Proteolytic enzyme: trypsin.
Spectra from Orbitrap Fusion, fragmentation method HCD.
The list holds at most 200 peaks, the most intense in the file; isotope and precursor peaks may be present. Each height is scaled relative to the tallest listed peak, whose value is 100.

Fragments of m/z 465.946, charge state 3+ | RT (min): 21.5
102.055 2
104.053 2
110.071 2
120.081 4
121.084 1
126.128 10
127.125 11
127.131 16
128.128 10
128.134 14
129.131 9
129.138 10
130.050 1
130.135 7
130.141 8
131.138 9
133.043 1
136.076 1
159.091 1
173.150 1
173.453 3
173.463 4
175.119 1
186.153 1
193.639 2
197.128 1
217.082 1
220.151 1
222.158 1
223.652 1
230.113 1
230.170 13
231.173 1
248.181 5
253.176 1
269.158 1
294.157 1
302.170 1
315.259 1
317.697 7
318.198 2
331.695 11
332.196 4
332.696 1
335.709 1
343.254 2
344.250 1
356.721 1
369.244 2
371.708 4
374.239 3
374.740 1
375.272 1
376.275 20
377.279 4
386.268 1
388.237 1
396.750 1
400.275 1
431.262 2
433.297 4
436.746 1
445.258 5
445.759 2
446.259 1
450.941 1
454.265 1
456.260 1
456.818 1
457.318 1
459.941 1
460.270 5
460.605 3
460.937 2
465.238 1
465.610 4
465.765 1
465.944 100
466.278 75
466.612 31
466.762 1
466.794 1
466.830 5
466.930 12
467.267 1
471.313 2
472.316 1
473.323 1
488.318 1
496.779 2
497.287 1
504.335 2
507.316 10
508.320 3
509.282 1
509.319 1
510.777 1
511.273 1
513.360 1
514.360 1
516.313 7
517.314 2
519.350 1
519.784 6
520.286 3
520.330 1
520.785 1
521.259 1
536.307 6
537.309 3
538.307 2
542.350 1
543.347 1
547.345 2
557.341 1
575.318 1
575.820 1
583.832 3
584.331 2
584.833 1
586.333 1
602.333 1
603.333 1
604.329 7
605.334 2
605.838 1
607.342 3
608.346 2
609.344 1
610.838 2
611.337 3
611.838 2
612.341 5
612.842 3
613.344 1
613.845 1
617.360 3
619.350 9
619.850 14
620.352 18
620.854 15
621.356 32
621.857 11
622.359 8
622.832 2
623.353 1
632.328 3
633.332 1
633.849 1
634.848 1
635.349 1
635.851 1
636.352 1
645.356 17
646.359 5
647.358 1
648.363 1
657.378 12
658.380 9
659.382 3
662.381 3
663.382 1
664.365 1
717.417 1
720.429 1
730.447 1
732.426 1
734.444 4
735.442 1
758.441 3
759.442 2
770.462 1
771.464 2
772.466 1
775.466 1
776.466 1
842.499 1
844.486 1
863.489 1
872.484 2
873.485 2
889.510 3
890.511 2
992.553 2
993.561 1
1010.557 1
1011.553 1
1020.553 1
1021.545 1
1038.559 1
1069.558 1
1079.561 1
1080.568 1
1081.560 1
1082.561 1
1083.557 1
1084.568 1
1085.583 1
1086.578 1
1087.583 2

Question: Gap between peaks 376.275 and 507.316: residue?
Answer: Between the peaks lies a gap of 131.041, matching methionine (M), for which the residue mass is 131.040.

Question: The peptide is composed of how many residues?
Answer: 7 amino acid residues.

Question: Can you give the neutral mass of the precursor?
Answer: Neutral mass = 3 × (m/z − 1.00728) = 1394.816 Da.

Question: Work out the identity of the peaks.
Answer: y1+ +K[TMT6plex] = 376.275, y2+ +M = 507.316, y3+ +N = 621.356, y4+ +I = 734.444, y5+ +E = 863.489, y6+ +F = 1010.557, b1+ +[TMT6plex]-R = 386.268, b1++ = 193.639, b3+ +FE = 662.381, b3++ = 331.695, b4+ +I = 775.466, b4++ = 388.237, b5+ +N = 889.510, b5++ = 445.258, b6+ +M = 1020.553, b6++ = 510.777, y3-NH3+ = 604.329, y4-NH3+ = 717.417, y6-H2O+ = 992.553, y6-H2O++ = 496.779, b2-NH3+ = 516.313, b3-NH3+ = 645.356, b4-NH3+ = 758.441, b5-NH3+ = 872.484, b5-NH3++ = 436.746, prec-H2O+++ = 459.941, prec-NH3+++ = 460.270, prec+++ = 465.944, imm(E) = 102.055, imm(M) = 104.053, imm(F) = 120.081, tag ion = 230.170, tag reporter = 126.128, tag reporter = 127.125, tag reporter = 127.131, tag reporter = 128.128, tag reporter = 128.134, tag reporter = 129.131, tag reporter = 129.138, tag reporter = 130.135, tag reporter = 130.141, tag reporter = 131.138, imm(F) M+1 = 121.084, tag ion M+1 = 231.173, b3++ M+1 = 332.196, b3++ M+2 = 332.696, y1+ M+1 = 377.279, b5++ M+1 = 445.759, b5++ M+2 = 446.259, prec-NH3+++ M+1 = 460.605, prec-NH3+++ M+2 = 460.937, prec+++ M+1 = 466.278, prec+++ M+2 = 466.612, y2+ M+1 = 508.320, y2+ M+2 = 509.319, b2-NH3+ M+1 = 517.314, y3-NH3+ M+1 = 605.334, y3+ M+1 = 622.359, b3-NH3+ M+1 = 646.359, b3-NH3+ M+2 = 647.358, b3-NH3+ M+3 = 648.363, b3+ M+1 = 663.382, y4+ M+1 = 735.442, b4-NH3+ M+1 = 759.442, b4+ M+1 = 776.466, b5-NH3+ M+1 = 873.485, b5+ M+1 = 890.511, y6-H2O+ M+1 = 993.561, y6+ M+1 = 1011.553

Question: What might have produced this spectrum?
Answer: [TMT6plex]-RFEINMK[TMT6plex] [99%]